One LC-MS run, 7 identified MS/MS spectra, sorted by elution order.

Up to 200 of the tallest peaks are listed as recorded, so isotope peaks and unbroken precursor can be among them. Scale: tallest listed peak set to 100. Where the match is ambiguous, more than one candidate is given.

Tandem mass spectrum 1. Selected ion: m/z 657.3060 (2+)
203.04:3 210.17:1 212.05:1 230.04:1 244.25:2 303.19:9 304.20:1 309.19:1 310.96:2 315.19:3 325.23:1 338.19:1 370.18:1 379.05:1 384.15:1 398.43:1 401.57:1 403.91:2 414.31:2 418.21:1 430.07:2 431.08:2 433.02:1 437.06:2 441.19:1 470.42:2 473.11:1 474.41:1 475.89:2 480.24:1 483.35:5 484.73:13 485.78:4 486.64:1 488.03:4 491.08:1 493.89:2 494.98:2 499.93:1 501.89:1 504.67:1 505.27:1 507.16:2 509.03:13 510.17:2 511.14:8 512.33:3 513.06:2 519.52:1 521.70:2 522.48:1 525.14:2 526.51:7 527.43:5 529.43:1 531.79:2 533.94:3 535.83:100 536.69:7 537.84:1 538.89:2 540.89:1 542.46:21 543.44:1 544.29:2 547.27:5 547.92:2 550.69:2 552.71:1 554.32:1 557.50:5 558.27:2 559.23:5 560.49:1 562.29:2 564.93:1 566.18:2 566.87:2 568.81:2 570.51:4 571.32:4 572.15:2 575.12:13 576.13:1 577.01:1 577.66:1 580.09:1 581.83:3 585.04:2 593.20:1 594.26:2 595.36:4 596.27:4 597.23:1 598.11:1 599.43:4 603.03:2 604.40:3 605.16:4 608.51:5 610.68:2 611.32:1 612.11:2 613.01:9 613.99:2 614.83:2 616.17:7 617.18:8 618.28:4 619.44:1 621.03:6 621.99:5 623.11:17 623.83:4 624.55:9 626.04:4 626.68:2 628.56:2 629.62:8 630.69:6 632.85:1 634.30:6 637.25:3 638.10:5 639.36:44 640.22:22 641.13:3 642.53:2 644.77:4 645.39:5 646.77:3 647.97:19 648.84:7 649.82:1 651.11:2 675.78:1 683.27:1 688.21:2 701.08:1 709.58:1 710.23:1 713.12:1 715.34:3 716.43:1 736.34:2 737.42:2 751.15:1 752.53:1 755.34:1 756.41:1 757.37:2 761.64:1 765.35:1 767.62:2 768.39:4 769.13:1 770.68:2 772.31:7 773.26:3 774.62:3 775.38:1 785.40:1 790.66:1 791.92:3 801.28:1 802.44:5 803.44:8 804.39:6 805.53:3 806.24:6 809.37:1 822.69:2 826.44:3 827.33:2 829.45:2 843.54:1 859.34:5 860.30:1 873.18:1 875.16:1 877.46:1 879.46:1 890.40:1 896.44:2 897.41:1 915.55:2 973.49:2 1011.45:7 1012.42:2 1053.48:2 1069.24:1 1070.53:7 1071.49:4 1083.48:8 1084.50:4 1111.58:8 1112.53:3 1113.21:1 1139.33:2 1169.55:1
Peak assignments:
303.19 → y2 +QR
547.27 → y4 +ED
618.28 → y5 +A
715.34 → y6 +P
772.31 → y7 +G
859.34 → y8 +S
1070.53 → y10 +PN
535.83 → y10^2+
244.25 → b3 +SGV
542.46 → b6 +PNS
599.43 → b7 +G
1011.45 → b11
1053.48 → y10-NH3
1111.58 → a12
543.44 → b6 iso1
619.44 → y5 iso1
716.43 → y6 iso1
773.26 → y7 iso1
860.30 → y8 iso1
1012.42 → b11 iso1
1071.49 → y10 iso1
Candidate: SGVPNSGPAEDQR [0.99]
Modified residues: none
Chemical formula: C52H84N18O22
Calculated monoisotopic mass: 1312.6008 Da
Order not fixed by the main ion series: S1-V3, P4-N5, E10-D11, Q12-R13

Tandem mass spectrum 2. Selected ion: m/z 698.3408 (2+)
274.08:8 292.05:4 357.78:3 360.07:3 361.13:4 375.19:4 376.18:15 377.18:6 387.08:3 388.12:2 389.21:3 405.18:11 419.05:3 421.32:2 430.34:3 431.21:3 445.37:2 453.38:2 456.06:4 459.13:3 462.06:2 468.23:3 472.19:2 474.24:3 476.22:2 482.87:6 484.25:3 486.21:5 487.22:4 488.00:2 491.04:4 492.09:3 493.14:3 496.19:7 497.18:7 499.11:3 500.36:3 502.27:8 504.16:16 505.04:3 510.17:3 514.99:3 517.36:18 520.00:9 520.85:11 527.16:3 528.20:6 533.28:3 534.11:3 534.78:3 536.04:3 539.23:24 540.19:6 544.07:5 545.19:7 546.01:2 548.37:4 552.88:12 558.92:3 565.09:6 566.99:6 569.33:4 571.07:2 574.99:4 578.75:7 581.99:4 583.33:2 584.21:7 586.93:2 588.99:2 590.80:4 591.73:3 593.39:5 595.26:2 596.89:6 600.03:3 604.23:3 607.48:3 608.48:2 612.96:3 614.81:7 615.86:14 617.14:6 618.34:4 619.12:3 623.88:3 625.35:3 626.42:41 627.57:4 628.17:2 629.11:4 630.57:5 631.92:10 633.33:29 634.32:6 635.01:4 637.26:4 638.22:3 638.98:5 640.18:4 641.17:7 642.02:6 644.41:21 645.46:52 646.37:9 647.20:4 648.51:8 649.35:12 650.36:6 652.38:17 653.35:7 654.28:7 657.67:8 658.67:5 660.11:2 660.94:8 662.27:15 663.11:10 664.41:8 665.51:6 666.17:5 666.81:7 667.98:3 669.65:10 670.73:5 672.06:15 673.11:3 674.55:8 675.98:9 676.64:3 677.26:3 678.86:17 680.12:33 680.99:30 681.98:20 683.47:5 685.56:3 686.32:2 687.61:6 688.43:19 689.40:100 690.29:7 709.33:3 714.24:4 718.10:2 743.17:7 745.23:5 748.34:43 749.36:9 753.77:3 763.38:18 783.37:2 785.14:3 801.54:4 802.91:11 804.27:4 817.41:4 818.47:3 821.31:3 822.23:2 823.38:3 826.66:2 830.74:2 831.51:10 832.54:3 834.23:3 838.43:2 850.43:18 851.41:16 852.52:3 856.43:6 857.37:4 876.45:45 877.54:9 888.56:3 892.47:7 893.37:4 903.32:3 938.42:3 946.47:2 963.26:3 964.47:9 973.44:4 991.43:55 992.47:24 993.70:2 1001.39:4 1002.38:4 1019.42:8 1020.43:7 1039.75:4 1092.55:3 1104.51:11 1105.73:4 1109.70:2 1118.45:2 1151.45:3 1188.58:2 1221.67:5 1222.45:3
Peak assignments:
504.16 → y4
633.33 → y5 +E
748.34 → y6 +D
876.45 → y7 +K
991.43 → y8 +D
1104.51 → y9 +L
552.88 → y9^2+
626.42 → y10^2+ +F
763.38 → b7
892.47 → b8 +E
1092.55 → b10 +VT
274.08 → b3-H2O
502.27 → b5-H2O
405.18 → y3 or b4
689.40 → parent-H2O^2+
505.04 → y4 iso1
634.32 → y5 iso1
749.36 → y6 iso1
877.54 → y7 iso1
893.37 → b8 iso1
992.47 → y8 iso1
Candidate: GSFLDKDEVTER [0.99]
Modified residues: none
Chemical formula: C59H94N16O23
Calculated monoisotopic mass: 1394.6678 Da
Order not fixed by the main ion series: G1-S2, V9-T10, E11-R12

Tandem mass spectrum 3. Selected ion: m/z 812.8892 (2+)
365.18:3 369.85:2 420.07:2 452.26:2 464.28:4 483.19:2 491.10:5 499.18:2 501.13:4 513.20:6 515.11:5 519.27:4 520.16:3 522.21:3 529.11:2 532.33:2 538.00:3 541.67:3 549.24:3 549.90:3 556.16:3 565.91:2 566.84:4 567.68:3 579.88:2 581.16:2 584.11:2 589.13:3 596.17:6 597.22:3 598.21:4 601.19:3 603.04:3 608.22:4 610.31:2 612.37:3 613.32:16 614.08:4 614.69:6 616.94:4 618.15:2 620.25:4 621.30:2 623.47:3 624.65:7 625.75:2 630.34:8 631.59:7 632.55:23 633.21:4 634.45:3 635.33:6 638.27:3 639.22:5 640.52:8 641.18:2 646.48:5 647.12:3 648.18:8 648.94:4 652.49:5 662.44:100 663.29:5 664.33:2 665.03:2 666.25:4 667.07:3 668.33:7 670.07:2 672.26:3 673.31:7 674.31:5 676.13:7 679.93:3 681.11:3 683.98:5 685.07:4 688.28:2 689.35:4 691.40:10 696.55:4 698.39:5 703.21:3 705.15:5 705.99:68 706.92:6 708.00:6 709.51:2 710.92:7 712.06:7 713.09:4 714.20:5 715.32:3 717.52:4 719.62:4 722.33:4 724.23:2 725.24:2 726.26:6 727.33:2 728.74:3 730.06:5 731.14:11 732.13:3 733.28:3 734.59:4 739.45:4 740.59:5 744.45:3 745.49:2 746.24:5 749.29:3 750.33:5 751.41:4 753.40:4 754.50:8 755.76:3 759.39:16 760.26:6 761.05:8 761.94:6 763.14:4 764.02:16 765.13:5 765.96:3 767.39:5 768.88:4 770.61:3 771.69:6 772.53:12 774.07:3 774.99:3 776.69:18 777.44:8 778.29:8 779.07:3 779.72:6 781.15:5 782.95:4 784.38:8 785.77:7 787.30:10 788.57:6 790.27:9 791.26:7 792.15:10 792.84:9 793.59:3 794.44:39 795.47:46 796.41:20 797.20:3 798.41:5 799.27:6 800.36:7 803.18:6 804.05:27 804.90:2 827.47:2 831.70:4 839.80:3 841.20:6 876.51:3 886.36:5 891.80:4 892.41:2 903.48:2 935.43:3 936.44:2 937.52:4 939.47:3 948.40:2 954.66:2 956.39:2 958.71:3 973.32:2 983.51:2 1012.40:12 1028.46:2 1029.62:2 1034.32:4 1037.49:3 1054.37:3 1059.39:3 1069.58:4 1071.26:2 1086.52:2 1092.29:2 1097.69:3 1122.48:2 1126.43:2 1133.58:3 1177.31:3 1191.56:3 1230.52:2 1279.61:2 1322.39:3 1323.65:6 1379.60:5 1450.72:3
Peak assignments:
613.32 → y7
937.52 → y10 +QPV
1323.65 → y13 +PEC[+57.0215]
662.44 → y13^2+
705.99 → y14^2+ +S
688.28 → b6
1012.40 → b9 +QPV
1126.43 → b11 +GG
1379.60 → b14 +GPV
1450.72 → b15 +A
799.27 → b7-NH3
804.05 → parent-H2O^2+
Candidate: DVSPEC[+57.0215]QPVGGGPVAR [0.95]
Modified residues: carbamidomethylation on C6
Chemical formula: C67H109N21O24S
Calculated monoisotopic mass: 1623.7675 Da
Order not fixed by the main ion series: D1-V2, P4-C6, Q7-V9, G12-V14

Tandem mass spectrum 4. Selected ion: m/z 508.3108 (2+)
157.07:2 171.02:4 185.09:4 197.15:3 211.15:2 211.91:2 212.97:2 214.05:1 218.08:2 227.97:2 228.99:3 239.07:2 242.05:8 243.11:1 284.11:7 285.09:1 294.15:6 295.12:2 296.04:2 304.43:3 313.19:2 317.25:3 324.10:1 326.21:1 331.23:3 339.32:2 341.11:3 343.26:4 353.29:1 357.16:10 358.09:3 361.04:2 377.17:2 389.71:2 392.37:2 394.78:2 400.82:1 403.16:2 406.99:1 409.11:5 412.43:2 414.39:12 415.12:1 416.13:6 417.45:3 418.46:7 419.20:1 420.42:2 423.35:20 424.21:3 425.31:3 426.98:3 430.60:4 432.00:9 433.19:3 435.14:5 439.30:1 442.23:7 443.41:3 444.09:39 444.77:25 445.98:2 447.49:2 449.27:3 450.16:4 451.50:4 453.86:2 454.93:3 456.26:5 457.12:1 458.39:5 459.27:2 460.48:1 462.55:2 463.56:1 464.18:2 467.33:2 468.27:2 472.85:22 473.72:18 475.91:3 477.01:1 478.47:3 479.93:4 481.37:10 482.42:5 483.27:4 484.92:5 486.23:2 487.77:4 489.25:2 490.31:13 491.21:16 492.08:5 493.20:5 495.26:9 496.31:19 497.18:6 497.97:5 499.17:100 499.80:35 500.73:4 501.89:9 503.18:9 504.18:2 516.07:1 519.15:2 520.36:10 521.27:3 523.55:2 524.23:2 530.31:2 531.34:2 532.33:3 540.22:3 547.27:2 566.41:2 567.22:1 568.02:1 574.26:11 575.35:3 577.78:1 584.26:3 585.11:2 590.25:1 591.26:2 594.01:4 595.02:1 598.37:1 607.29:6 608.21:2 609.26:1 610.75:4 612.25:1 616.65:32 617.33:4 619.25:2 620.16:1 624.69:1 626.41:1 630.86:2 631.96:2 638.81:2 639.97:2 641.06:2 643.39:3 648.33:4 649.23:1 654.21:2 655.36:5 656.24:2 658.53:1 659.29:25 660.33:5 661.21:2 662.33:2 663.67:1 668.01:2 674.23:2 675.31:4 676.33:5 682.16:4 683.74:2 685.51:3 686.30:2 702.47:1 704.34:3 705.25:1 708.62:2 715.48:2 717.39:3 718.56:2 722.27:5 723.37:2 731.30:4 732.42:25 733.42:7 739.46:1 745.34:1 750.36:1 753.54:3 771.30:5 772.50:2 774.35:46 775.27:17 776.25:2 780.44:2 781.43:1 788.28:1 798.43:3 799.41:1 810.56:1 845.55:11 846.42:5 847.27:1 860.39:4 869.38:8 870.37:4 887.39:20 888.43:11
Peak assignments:
331.23 → y3 +IAK
432.00 → y4 +T
503.18 → y5 +A
574.26 → y6 +A
732.42 → y8 +GT
845.55 → y9 +L
423.35 → y9^2+
171.02 → b2 +GL
284.11 → b3 +L
341.11 → b4 +G
442.23 → b5 +T
584.26 → b7 +AA
798.43 → b9 +TI
869.38 → b10 +A
495.26 → b6-H2O
499.17 → parent-H2O^2+
433.19 → y4 iso1
504.18 → y5 iso1
575.35 → y6 iso1
733.42 → y8 iso1
799.41 → b9 iso1
846.42 → y9 iso1
870.37 → b10 iso1
Candidate: GLLGTAATIAK [0.99]
Modified residues: none
Chemical formula: C45H82N12O14
Calculated monoisotopic mass: 1014.6073 Da
Order not fixed by the main ion series: G1-L2

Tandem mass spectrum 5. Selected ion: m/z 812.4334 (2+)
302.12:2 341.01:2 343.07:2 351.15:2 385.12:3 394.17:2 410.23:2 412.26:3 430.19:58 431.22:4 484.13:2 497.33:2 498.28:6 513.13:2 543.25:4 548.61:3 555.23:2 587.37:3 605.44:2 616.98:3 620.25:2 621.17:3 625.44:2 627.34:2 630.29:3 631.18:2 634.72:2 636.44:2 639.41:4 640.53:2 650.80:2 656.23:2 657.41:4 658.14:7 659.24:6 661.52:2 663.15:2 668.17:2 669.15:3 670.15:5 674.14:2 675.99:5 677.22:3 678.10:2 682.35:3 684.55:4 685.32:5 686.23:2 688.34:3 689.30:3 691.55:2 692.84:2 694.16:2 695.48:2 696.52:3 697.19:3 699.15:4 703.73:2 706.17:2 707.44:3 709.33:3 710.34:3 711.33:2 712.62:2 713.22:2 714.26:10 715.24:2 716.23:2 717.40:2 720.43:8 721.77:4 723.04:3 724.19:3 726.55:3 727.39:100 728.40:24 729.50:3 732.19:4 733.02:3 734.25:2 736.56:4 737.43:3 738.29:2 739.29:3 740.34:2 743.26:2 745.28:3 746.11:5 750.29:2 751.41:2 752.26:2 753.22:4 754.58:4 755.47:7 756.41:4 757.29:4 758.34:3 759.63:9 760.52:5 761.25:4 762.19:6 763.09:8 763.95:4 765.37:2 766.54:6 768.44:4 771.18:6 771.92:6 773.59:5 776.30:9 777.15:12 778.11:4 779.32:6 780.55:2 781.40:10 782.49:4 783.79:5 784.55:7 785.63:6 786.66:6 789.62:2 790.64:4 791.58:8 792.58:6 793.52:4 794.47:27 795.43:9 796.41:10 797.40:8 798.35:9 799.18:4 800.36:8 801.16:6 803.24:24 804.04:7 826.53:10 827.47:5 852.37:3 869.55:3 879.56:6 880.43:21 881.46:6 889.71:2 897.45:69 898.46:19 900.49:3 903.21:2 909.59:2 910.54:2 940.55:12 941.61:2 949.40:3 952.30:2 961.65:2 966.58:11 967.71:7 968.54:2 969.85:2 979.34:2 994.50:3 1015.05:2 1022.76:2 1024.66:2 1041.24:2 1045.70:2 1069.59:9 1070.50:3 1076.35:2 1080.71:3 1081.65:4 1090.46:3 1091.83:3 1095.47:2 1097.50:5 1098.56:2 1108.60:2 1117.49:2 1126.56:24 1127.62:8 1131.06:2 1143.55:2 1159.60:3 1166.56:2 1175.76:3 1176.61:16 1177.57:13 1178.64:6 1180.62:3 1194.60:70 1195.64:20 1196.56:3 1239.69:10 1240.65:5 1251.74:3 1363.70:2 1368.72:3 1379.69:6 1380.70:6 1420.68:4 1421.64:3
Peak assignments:
430.19 → y4
543.25 → y5 +L
630.29 → y6 +S
727.39 → y7 +P
826.53 → y8 +V
940.55 → y9 +N
1069.59 → y10 +E
1126.56 → y11 +G
1239.69 → y12 +L
1368.72 → y13 +E
720.43 → y14^2+ +A
385.12 → b4
498.28 → b5 +L
798.35 → b8 +GEN
897.45 → b9 +V
994.50 → b10 +P
1194.60 → b12 +SL
1420.68 → b14 +PE
412.26 → y4-H2O
709.33 → y7-H2O
710.34 → y7-NH3
1108.60 → y11-H2O
781.40 → b8-NH3
880.43 → b9-NH3
1176.61 → b12-H2O
803.24 → parent-H2O^2+
431.22 → y4 iso1
728.40 → y7 iso1
782.49 → b8-NH3 iso1
799.18 → b8 iso1
827.47 → y8 iso1
881.46 → b9-NH3 iso1
898.46 → b9 iso1
941.61 → y9 iso1
1070.50 → y10 iso1
1127.62 → y11 iso1
1195.64 → b12 iso1
1240.65 → y12 iso1
Candidate: LAAELGENVPSLPEGK [0.99]
Modified residues: none
Chemical formula: C71H118N18O25
Calculated monoisotopic mass: 1622.8516 Da
Order not fixed by the main ion series: L1-A2, P13-E14, G15-K16

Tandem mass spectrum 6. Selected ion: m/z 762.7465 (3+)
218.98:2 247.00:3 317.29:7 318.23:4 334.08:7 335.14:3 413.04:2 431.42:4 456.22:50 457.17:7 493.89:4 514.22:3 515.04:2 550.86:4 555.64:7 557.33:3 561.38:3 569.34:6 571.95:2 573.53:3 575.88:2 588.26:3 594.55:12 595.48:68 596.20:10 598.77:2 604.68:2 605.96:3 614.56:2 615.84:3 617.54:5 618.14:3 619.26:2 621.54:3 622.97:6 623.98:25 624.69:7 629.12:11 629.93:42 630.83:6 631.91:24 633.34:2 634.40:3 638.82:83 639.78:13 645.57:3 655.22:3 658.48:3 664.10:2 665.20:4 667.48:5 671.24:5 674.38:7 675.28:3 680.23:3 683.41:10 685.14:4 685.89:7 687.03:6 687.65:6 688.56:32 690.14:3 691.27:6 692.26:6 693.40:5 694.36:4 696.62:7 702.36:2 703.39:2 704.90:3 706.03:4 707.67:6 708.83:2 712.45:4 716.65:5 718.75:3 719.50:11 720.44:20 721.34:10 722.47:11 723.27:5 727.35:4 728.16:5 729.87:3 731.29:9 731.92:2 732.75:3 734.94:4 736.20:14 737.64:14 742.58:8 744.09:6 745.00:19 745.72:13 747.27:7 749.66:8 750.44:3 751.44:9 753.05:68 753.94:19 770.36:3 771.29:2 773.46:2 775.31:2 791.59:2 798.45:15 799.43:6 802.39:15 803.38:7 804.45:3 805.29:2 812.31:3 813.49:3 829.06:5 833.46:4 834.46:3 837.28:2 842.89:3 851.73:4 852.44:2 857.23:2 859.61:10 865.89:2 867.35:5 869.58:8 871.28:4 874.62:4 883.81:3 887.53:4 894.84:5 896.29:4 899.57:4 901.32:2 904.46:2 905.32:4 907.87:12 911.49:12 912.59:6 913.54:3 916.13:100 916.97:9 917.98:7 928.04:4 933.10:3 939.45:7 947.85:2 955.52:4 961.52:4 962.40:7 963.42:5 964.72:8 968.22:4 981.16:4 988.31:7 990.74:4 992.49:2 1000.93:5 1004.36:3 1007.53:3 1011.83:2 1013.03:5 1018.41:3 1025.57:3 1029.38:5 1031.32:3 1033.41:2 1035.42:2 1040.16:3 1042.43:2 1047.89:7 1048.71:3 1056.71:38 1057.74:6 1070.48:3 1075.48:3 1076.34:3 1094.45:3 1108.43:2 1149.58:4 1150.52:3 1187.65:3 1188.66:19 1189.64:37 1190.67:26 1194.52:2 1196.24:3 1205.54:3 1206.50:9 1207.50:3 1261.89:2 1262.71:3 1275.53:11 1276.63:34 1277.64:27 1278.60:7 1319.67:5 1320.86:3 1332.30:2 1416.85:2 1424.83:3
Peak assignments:
456.22 → y4
683.41 → y6 +NL
798.45 → y7 +D
911.49 → y8 +L
514.22 → b4
1035.42 → b8
1149.58 → b9 +N
1262.71 → b10 +L
631.91 → b10^2+
688.56 → b11^2+ +I
745.00 → b12^2+ +L
802.39 → b13^2+ +D
859.61 → b14^2+ +N
916.13 → b15^2+ +L
964.72 → b16^2+ +P
1056.71 → b18^2+ +AI
457.17 → y4 iso1
799.43 → y7 iso1
912.59 → y8 iso1
1150.52 → b9 iso1
Candidate: RIDEMYQVNLILDNLPAIR [0.99]
Modified residues: none
Chemical formula: C101H168N28O30S
Calculated monoisotopic mass: 2285.2202 Da
Order not fixed by the main ion series: R1-E4, M5-V8, A17-I18

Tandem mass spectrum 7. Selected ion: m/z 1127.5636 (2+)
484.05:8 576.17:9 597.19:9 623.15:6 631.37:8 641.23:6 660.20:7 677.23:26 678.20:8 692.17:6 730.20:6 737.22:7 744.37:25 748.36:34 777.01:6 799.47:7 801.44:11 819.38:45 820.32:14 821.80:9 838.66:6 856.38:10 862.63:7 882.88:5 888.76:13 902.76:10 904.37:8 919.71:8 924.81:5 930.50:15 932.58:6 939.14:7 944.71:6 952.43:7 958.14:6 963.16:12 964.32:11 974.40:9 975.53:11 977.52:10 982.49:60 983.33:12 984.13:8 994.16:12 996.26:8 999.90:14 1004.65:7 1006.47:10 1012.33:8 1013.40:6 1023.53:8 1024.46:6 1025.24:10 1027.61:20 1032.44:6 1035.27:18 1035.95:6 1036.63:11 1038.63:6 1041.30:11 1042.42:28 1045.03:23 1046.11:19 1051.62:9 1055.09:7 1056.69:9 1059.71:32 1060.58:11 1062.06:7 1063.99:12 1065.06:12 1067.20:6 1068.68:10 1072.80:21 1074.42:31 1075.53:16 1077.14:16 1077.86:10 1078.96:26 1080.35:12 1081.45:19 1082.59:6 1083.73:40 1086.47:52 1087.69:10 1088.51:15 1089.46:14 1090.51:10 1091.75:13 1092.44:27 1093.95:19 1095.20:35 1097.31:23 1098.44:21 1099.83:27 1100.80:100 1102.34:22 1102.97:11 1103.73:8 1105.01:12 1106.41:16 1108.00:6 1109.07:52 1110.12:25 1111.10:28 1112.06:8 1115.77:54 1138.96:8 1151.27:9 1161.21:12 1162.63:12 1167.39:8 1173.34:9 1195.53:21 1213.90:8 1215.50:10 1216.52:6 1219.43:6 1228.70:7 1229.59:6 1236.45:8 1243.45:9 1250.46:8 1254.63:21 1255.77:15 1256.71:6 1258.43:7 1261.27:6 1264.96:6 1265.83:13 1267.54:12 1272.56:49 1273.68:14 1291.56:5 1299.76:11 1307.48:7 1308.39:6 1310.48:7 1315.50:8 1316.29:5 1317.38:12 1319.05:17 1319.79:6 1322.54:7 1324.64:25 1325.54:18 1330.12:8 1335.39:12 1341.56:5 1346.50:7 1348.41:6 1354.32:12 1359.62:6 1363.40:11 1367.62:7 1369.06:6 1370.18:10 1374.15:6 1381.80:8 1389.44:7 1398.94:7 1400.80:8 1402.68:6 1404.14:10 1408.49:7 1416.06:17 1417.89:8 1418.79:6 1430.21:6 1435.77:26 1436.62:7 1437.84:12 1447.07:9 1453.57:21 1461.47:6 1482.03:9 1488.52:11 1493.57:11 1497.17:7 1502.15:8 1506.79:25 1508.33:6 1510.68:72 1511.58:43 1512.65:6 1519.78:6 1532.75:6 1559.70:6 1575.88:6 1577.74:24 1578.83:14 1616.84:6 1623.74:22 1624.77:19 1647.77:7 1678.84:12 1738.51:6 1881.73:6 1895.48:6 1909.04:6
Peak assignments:
576.17 → y5
677.23 → y6 +T
748.36 → y7 +A
819.38 → y8 +A
982.49 → y9 +Y
1081.45 → y10 +V
1195.53 → y11 +N
1324.64 → y12 +E
1453.57 → y13 +E
1510.68 → y14 +G
1623.74 → y15 +L
631.37 → b6
744.37 → b7 +L
801.44 → b8 +G
930.50 → b9 +E
1059.71 → b10 +E
1272.56 → b12 +NV
1435.77 → b13 +Y
1506.79 → b14 +A
1577.74 → b15 +A
1678.84 → b16 +T
1909.04 → b18 +DD
1254.63 → b12-H2O
678.20 → y6 iso1
820.32 → y8 iso1
983.33 → y9 iso1
1060.58 → b10 iso1
1082.59 → y10 iso1
1255.77 → b12-H2O iso1
1273.68 → b12 iso1
1325.54 → y12 iso1
1511.58 → y14 iso1
1578.83 → b15 iso1
1624.77 → y15 iso1
Candidate: GLFSLILGEENVYAATDDAQK [0.99]
Modified residues: none
Chemical formula: C100H156N24O35
Calculated monoisotopic mass: 2253.1165 Da
Order not fixed by the main ion series: G1-I6, A19-K21

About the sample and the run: The protease here was trypsin. For these spectra the fragmentation method was CID. Fragment masses are of low resolution, good to about 0.5 m/z.